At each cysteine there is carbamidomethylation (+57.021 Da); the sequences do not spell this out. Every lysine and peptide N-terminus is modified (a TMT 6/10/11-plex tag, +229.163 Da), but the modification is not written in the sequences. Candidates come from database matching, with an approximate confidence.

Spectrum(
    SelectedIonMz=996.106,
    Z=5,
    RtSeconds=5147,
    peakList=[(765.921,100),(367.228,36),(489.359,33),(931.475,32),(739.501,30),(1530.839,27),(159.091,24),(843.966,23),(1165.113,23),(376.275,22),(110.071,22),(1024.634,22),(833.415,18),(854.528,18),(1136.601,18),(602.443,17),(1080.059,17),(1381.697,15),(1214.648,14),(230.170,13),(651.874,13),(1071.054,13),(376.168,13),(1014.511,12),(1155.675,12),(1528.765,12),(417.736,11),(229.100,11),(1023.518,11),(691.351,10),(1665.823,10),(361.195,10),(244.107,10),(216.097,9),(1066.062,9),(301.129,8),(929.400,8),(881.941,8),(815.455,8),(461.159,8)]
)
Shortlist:
* HPQELLTSMDFHPVPSIIGVNTDECGWGVPMFMGLDHIIK, probability 0.99
Intensity explained: 98%
Cleavages seen: 24 of 39
Species: Mus musculus
Observed mass: 4975.494 Da
Stretches of unproven order: P2-E4, L6-D10, P15-S16, N21-W27, P30-M31, G34-L35
Fragment assignments: y1 376.275 | y2 489.359 | y3 602.443 | y4 739.501 | y5 854.528 | y7 1024.634 | y8 1155.675 | y9++ 651.874 | y11 1530.839 | y11++ 765.921 | y12++ 815.455 | y13++ 843.966 | b1 367.228 | b4++ 361.195 | b5++ 417.736 | b10 1381.697 | b10++ 691.351 | b11 1528.765 | b12 1665.823 | b12++ 833.415 | b13++ 881.941 | b14++ 931.475 | b16++ 1023.518 | b17++ 1080.059 | b18++ 1136.601 | b19++ 1165.113 | b20++ 1214.648 | b16-H2O++ 1014.511 | b17-H2O++ 1071.054 | int NT 216.097 | int PM 229.100 | int GW 244.107 | int GWG 301.129 | int PMF 376.168 | int CGWG 461.159 | imm. H 110.071 | imm. W 159.091 | intact tag 230.170

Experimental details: The sample was prepared from Mus musculus. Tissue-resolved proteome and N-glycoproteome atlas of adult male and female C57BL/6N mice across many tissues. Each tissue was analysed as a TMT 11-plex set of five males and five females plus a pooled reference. Sample details: strain: C57BL/6N; sex: male and female mixed in TMT set. Digestion enzyme: trypsin. Setup: Orbitrap Exploris 240, HCD.